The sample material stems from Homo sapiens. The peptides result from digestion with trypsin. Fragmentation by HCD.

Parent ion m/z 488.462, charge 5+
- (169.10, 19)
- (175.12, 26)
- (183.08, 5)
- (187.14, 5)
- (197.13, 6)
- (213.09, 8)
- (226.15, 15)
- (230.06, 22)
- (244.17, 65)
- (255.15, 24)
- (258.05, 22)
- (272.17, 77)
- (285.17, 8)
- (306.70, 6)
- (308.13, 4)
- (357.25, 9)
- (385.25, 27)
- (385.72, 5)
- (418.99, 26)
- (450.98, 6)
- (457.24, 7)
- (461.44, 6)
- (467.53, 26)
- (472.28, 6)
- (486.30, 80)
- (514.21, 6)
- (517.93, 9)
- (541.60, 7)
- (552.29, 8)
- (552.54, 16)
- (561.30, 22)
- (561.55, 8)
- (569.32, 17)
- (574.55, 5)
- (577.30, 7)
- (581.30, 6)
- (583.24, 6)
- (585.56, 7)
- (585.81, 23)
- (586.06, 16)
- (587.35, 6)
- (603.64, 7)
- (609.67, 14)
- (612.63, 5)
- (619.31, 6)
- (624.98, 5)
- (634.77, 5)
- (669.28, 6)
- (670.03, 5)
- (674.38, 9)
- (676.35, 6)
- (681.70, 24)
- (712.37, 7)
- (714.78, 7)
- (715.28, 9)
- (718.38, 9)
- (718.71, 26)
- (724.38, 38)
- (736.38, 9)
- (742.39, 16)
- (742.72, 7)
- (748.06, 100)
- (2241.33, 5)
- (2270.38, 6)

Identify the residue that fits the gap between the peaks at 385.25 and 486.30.
Observed difference: 101.05. Matching residue: threonine (T). Residue mass: 101.05.

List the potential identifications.
VPAQSESVRRPWEKNSTTLPR, 0.99

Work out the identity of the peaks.
y1 175.12 | y2 272.17 | y3 385.25 | y4 486.30 | y5 587.35 | y6 674.38 | y15+++ 609.67 | y17+++ 681.70 | y18+++ 724.38 | y19+++ 748.06 | b2 197.13 | y2-NH3 255.15 | y5-H2O++ 285.17 | y7-H2O++ 385.72 | int PA 169.10

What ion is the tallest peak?
m/z 748.06 is y19+++: the last 19 residues (AQSESVRRPWEKNSTTLPR), charge 3+.

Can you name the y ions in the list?
y1, y2, y3, y4, y5, y6, y15, y17, y18 and y19.

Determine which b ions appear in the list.
b2.

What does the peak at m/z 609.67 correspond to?
m/z 609.67: y15+++, the last 15 residues (SVRRPWEKNSTTLPR), charge 3+.